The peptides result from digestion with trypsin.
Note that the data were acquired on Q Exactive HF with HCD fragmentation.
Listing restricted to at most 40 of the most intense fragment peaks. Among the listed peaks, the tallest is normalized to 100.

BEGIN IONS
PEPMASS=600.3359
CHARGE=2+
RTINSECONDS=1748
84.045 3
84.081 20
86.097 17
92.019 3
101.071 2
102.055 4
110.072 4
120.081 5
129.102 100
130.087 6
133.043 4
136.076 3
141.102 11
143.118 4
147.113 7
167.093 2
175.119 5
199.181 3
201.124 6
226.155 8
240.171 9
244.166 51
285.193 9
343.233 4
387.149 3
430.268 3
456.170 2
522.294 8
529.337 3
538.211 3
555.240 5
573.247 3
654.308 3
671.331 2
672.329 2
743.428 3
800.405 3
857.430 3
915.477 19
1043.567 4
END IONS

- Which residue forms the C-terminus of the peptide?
  K (lysine).

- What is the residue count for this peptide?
  11 residues long.

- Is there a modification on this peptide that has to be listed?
  Yes. Reportable: carbamidomethylation on the N-terminus.

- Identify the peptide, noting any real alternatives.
  [+57.0215]-VKGDVDVSVPK - 0.90

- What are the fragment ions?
  imm(K-NH3) (84.081) | a1 (129.102) | y1-NH3 (130.087) | y1 (147.113) | y2-H2O (226.155) | y2 (244.166) | b2 (285.193) | y3 (343.233) | int(GDVD) (387.149) | y4 (430.268) | y10(2+) (522.294) | y5 (529.337) | b6-NH3 (654.308) | b6 (671.331) | y7 (743.428) | b8 (857.430) | y9 (915.477) | y10 (1043.567)

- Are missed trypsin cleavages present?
  1; cleavage was missed after K2.

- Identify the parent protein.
  AHNAK nucleoprotein (AHNAK, A0ABB5UP96), residues 1208 to 1218; number of other genes with the same peptide: 19.